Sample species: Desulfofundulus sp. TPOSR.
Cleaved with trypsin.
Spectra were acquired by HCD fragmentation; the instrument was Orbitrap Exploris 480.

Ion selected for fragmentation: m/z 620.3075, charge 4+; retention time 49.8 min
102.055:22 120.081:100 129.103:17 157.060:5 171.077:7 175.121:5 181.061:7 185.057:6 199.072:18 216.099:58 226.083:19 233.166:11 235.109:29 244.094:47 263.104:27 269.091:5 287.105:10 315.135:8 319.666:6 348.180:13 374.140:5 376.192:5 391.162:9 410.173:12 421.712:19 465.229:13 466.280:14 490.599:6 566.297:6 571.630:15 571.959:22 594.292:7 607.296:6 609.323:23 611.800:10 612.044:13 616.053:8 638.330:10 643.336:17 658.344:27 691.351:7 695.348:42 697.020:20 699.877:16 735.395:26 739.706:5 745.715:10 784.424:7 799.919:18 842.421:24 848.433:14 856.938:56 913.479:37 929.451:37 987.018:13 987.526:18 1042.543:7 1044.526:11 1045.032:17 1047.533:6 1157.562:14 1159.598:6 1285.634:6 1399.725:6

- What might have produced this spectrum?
  NEFDFLNEALKDISFGGDKYR (99%)

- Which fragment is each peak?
  175.121 = y1 +R; 466.280 = y3 +KY; 638.330 = y5 +GD; 319.666 = y5(2+); 695.348 = y6 +G; 348.180 = y6(2+); 842.421 = y7 +F; 421.712 = y7(2+); 929.451 = y8 +S; 465.229 = y8(2+); 1042.543 = y9 +I; 1157.562 = y10 +D; 643.336 = y11(2+) +K; 699.877 = y12(2+) +L; 735.395 = y13(2+) +A; 490.599 = y13(3+); 799.919 = y14(2+) +E; 856.938 = y15(2+) +N; 571.630 = y15(3+); 913.479 = y16(2+) +L; 609.323 = y16(3+); 987.018 = y17(2+) +F; 658.344 = y17(3+); 1044.526 = y18(2+) +D; 745.715 = y19(3+) +F; 244.094 = b2 +NE; 391.162 = b3 +F; 691.351 = y12-NH3(2+); 848.433 = y15-NH3(2+); 226.083 = b2-H2O; 374.140 = b3-NH3; 216.099 = a2; 616.053 = parent-NH3(4+); 235.109 = internal-SF; 263.104 = internal-FD; 410.173 = internal-FDF; 102.055 = E immonium; 120.081 = F immonium; 571.959 = y15(3+) M+1; 987.526 = y17(2+) M+1; 1045.032 = y18(2+) M+1